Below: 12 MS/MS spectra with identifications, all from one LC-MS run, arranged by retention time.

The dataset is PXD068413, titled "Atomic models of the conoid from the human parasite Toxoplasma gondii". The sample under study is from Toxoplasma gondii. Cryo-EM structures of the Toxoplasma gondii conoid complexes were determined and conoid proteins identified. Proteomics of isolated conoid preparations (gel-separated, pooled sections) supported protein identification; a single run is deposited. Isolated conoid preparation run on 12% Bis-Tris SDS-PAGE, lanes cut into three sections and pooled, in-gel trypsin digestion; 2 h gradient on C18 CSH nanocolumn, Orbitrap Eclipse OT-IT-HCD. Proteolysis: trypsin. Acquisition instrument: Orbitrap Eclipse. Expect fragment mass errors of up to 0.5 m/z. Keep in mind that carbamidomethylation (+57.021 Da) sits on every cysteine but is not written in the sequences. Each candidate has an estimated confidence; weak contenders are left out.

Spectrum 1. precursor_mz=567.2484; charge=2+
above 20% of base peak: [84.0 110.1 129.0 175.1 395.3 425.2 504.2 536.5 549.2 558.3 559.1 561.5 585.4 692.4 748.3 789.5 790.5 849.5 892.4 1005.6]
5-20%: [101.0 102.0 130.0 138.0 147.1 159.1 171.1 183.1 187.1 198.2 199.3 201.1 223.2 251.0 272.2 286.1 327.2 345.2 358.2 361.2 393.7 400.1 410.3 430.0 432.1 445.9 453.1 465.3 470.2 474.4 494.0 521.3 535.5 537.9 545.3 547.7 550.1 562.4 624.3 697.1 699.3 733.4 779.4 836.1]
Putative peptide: QSEPMEAADR [0.99]
Chemical formula: C44H72N14O19S; Calculated mass: 1132.4819 Da; Precursor mass error: +0.3 ppm; Protein's organism: Toxoplasma gondii; Order taken from the database: S2-E3, A8-D9
Annotated peaks:
a_1 101.0
y_1 175.1
b_2-18 198.2
b_3-18 327.2
b_3 345.2
y_3 361.2
y_7^2 395.3
b_4-17 425.2
y_4 432.1
p-18^2 558.3
y_5 561.5
y_5 isotope 562.4
y_6 692.4
y_7 789.5
y_7 isotope 790.5
y_9 1005.6

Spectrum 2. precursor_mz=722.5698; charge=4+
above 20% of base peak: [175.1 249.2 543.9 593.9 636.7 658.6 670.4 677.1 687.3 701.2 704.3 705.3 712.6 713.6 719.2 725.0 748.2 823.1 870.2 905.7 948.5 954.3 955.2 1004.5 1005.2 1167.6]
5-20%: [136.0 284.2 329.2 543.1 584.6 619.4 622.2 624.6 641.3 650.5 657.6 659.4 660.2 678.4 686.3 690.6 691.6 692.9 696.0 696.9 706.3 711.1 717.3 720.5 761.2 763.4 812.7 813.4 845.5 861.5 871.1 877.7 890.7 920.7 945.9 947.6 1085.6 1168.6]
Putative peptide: DSSSSESTVTPADEAASESEEGDKTSRK [0.90]
Chemical formula: C112H183N33O56; Calculated mass: 2886.2486 Da; Precursor mass error: +0.5 ppm; Protein's organism: Toxoplasma gondii; Order taken from the database: D1-V9, A16-D23, K24-K28
Annotated peaks:
a_2 175.1
y_5 619.4
y_18^3 636.7
y_13^2 712.6
y_14^2 748.2
y_15^2 812.7
y_16^2 870.2
y_17^2 905.7
y_18^2 954.3
y_19^2 1004.5

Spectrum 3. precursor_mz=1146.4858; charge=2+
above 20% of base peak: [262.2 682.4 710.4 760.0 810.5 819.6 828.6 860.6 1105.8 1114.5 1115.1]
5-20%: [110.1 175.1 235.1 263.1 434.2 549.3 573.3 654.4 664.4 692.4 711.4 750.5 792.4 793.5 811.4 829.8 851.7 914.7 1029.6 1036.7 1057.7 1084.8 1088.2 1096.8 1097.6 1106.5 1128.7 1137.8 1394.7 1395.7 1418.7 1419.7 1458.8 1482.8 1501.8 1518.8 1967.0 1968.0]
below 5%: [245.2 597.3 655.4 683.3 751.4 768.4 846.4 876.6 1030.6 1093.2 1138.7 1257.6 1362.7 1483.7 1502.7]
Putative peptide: LGTEGDHPSYM[+15.9949]YDGYRGDSR [0.90]
Chemical formula: C96H138N28O36S; Calculated mass: 2290.9549 Da; Precursor mass error: +0.9 ppm; Protein's organism: Toxoplasma gondii; Order taken from the database: L1-D6, P8-Y10, M11-D13, G14-R16, G17-D18
Annotated peaks:
imm H 110.1
y_1 175.1
y_2-17 245.2
y_2 262.2
y_4 434.2
a_7 682.4
b_7-18 692.4
b_7 710.4
b_7 isotope 711.4
y_7-17 793.5
y_7 810.5
y_7 isotope 811.4
y_14-18^2 or b_15^2 851.7
y_14^2 860.6
b_9-18 876.6
a_10 1029.6
b_10 1057.7
p-18^2 1137.8
b_13 1482.8
b_13 isotope 1483.7

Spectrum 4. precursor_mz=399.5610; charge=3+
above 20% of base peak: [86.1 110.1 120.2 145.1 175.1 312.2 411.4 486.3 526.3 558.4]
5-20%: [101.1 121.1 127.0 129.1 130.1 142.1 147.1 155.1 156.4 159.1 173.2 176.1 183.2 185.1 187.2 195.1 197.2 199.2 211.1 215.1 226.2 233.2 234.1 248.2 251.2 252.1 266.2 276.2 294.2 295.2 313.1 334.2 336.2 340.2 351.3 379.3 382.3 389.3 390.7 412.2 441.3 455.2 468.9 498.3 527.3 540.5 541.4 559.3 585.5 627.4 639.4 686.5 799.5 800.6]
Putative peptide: FLHGAIFVHR [0.99]
Chemical formula: C58H85N17O11; Calculated mass: 1195.6614 Da; Precursor mass error: -0.2 ppm; Protein's organism: Toxoplasma gondii; Order taken from the database: F1-L2
Annotated peaks:
imm L/I 86.1
imm H 110.1
imm F 120.2
y_1 175.1
a_2 233.2
y_2-18 294.2
y_2 312.2
y_5^2 336.2
y_3 411.4
b_4 455.2
y_8^2 468.9
b_5 526.3
b_5 isotope 527.3
y_4 558.4
y_4 isotope 559.3
b_6 639.4
y_7 799.5
y_7 isotope 800.6

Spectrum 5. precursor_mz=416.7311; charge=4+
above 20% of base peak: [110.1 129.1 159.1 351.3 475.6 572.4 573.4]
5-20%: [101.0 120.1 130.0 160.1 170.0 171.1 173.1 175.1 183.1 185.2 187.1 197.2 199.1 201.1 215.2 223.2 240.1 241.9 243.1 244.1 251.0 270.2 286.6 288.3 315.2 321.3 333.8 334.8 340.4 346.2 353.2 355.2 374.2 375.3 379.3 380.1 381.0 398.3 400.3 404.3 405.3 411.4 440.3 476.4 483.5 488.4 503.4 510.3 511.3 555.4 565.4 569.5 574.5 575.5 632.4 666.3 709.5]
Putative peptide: QKASLWGALHPATQR [0.99]
Chemical formula: C74H118N24O20; Calculated mass: 1662.8954 Da; Precursor mass error: -0.1 ppm; Protein's organism: Toxoplasma gondii; Order taken from the database: Q1-L9, P11-A12, T13-Q14
Annotated peaks:
imm H 110.1
imm W 159.1
y_1 175.1
b_4-17 398.3
y_3 404.3
b_5-18 510.3
b_5-17 511.3
y_5-17 555.4
y_5 572.4
y_5 isotope 573.4
y_6 709.5

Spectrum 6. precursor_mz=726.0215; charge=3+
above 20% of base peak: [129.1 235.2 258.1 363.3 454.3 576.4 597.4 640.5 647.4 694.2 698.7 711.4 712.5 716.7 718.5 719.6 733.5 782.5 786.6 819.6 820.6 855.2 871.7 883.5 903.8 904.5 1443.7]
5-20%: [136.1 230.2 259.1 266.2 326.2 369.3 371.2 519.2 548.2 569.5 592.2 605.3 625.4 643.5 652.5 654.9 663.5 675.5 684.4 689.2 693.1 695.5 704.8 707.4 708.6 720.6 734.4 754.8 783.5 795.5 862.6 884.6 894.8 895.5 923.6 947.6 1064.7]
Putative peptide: GAELPHKPSFTQTAASVCM[+15.9949]K [0.99]
Chemical formula: C93H150N26O30S2; Calculated mass: 2175.0453 Da; Precursor mass error: -1.2 ppm; Protein's organism: Toxoplasma gondii; Order taken from the database: P8-F10, T11-Q12, S16-V17, C18-K20
Annotated peaks:
b_2 129.1
a_3 230.2
b_3 258.1
b_4 371.2
y_3 454.3
b_6 605.3
y_5 640.5
b_12^2 647.4
y_19^3 707.4
y_6 711.4
y_6 isotope 712.5
b_7 or b_14^2 733.5
y_7 782.5
y_7 isotope 783.5
y_14^2 786.6
y_15^2 855.2
y_8 883.5
y_8 isotope 884.6
y_16^2 903.8
b_10 1064.7
y_13 1443.7

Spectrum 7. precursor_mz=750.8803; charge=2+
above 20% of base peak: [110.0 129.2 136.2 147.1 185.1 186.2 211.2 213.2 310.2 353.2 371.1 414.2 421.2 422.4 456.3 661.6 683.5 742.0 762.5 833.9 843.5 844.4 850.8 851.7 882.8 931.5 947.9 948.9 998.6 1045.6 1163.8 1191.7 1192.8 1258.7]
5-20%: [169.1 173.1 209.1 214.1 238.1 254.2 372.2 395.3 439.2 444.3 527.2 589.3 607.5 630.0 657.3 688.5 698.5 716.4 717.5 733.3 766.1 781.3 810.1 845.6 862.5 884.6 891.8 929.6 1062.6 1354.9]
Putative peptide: ARLDFIQSMEYK [0.99]
Chemical formula: C67H105N17O20S; Calculated mass: 1499.7442 Da; Precursor mass error: +1.2 ppm; Protein's organism: Toxoplasma gondii; Order taken from the database: A1-D4, F5-I6
Annotated peaks:
y_1-18 129.2
imm Y 136.2
y_1 147.1
b_2-17 211.2
y_2 310.2
y_3 or b_4-17 439.2
b_4 456.3
y_5 657.3
b_6 716.4
p-18^2 742.0
b_7 844.4
b_7 isotope 845.6
b_8 931.5
y_8 1045.6
b_9 1062.6
b_10 1191.7
b_10 isotope 1192.8

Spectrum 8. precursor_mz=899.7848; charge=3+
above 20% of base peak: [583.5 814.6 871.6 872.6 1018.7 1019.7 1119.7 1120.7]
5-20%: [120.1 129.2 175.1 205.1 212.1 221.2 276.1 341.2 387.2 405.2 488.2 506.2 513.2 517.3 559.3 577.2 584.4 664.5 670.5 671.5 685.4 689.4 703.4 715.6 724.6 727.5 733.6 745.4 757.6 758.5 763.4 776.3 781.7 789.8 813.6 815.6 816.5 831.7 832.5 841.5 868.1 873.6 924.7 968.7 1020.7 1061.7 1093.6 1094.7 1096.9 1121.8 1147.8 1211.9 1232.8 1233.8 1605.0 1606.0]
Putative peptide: M[+15.9949]GAETASVSKDPSSTLTFGGSSPVIVR [0.99]
Chemical formula: C114H189N31O42S; Calculated mass: 2696.3327 Da; Precursor mass error: -0.1 ppm; Protein's organism: Toxoplasma gondii; Order taken from the database: M1-G2, K10-D11, P12-T15, P23-V26
Annotated peaks:
y_1 175.1
b_2 205.1
b_3 276.1
b_4 405.2
b_5-18 488.2
b_5 506.2
b_6-18 559.3
b_6 577.2
y_5 583.5
y_5 isotope 584.4
b_7 664.5
y_6 670.5
y_6 isotope 671.5
b_15-18^2 724.6
b_15^2 733.6
b_8-18 745.4
y_7 757.6
y_7 isotope 758.5
b_8 763.4
b_16^2 789.8
y_8 814.6
y_8 isotope 815.6
b_17-18^2 831.7
y_9 871.6
y_9 isotope 872.6
y_18^2 924.7
y_10 1018.7
y_10 isotope 1019.7
b_11 1093.6
b_11 isotope 1094.7
y_22^2 1096.9
y_11 1119.7
y_11 isotope 1120.7
y_24^2 1211.9
y_12 1232.8
y_12 isotope 1233.8
y_16 1605.0
y_16 isotope 1606.0

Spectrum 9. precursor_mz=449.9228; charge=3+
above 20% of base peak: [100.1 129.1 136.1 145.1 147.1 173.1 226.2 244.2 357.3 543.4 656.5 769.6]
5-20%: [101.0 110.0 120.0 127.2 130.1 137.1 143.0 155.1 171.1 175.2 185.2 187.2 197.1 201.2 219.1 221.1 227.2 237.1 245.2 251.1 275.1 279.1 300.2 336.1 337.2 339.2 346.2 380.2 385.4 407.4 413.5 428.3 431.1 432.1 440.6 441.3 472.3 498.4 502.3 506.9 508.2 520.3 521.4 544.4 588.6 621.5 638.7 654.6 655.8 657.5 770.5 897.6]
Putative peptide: ATYDKLLADIPK [0.99]
Chemical formula: C62H102N14O19; Calculated mass: 1346.7446 Da; Precursor mass error: +1.5 ppm; Protein's organism: Toxoplasma gondii; Order taken from the database: A1-T2
Annotated peaks:
y_1-18 129.1
imm Y 136.1
a_2 145.1
y_1 147.1
b_2-18 155.1
b_2 173.1
y_2-18 or b_4^2 226.2
y_2 244.2
y_8^3 300.2
b_3 336.1
y_3 357.3
y_7^2 385.4
y_4 472.3
y_9^2 506.9
y_5 543.4
y_10^2 588.6
y_6 656.5
y_7 769.6
y_7 isotope 770.5
y_8 897.6

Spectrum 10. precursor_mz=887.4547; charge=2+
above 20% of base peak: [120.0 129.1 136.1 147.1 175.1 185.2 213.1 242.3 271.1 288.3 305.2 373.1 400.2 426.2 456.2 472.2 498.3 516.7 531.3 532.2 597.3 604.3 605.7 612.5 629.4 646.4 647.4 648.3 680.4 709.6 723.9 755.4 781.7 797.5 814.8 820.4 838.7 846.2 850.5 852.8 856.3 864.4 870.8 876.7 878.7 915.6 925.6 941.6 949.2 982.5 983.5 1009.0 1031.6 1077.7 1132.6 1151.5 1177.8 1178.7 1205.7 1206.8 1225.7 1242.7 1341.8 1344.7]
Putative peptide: VLDQLSHALEAYETGK [0.99]
Chemical formula: C78H124N20O27; Calculated mass: 1772.8945 Da; Precursor mass error: +0.2 ppm; Protein's organism: Toxoplasma gondii; Order taken from the database: V1-L2, S6-A8, E10-A11, Y12-E13, T14-G15
Annotated peaks:
y_1-18 129.1
imm Y 136.1
y_1 147.1
a_2 185.2
b_2 213.1
y_3 305.2
b_4 456.2
y_5 597.3
y_13^2 723.9
y_14^2 781.7
y_7 797.5
b_8 864.4
p-18^2 878.7
b_11 1177.8
y_11 1205.7
y_11 isotope 1206.8

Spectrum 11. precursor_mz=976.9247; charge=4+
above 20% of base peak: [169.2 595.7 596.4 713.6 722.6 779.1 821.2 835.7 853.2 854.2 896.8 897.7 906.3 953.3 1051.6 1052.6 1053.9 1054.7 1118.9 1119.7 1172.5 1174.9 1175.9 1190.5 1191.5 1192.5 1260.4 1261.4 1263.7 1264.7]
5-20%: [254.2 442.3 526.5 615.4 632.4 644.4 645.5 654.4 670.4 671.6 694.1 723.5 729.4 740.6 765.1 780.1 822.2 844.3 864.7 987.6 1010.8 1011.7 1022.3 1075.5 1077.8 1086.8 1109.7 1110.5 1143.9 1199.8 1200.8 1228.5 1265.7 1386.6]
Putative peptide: TCGAHSDCDADPVGLLESDLSPESQPDPFHAGM[+15.9949]TFK [0.90]
Chemical formula: C164H246N44O61S3; Calculated mass: 3903.6662 Da; Precursor mass error: +0.9 ppm; Protein's organism: Toxoplasma gondii; Order taken from the database: T1-D7, C8-A10, E17-S18, P22-Q25, P26-D27, P28-H30, A31-K36
Annotated peaks:
y_9^2 526.5
b_11^2 595.7
y_11^2 632.4
b_12^2 644.4
y_6 670.4
b_13^2 694.1
b_14^2 722.6
b_7 729.4
b_15^2 779.1
b_16^2 835.7
y_15^2 853.2
y_16^2 896.8
y_25^3 906.3
y_17^2 953.3
y_18^2 1010.8
y_9 1051.6
y_9 isotope 1052.6
b_10 1075.5
y_20-18^2 1109.7
y_20^2 1118.9
b_11-18 1172.5
b_11 1190.5
b_11 isotope 1191.5
y_23^2 1260.4
y_11 1263.7
y_11 isotope 1264.7
b_13 1386.6

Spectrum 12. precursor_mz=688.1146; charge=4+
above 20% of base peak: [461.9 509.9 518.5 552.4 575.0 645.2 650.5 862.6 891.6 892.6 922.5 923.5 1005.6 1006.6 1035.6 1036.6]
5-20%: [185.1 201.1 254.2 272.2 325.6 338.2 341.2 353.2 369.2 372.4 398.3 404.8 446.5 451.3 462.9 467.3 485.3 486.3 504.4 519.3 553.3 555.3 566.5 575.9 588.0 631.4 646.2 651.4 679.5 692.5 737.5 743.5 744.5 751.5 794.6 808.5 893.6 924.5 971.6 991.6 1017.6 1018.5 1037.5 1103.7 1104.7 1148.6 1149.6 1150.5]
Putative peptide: M[+15.9949]PFASSGGGNLLLLSPSVNPGSPPAIPR [0.99]
Chemical formula: C122H197N33O37S; Calculated mass: 2748.4269 Da; Precursor mass error: +0.9 ppm; Protein's organism: Toxoplasma gondii; Order taken from the database: M1-G8, L13-S15, P16-S17, P23-I26, P27-R28
Annotated peaks:
y_2-18 254.2
y_2 272.2
b_9^2 404.8
y_9^2 446.5
b_11^2 518.5
y_13^2 645.2
y_6 650.5
y_6 isotope 651.4
y_7 737.5
b_8 751.5
y_8 794.6
b_9 808.5
y_9 891.6
y_9 isotope 892.6
b_10 922.5
b_10 isotope 923.5
y_19^2 971.6
y_10 1005.6
y_10 isotope 1006.6
b_11-18 1017.6
b_11-17 1018.5
b_11 1035.6
b_11 isotope 1036.6
y_11 1104.7
b_12 1148.6
b_12 isotope 1149.6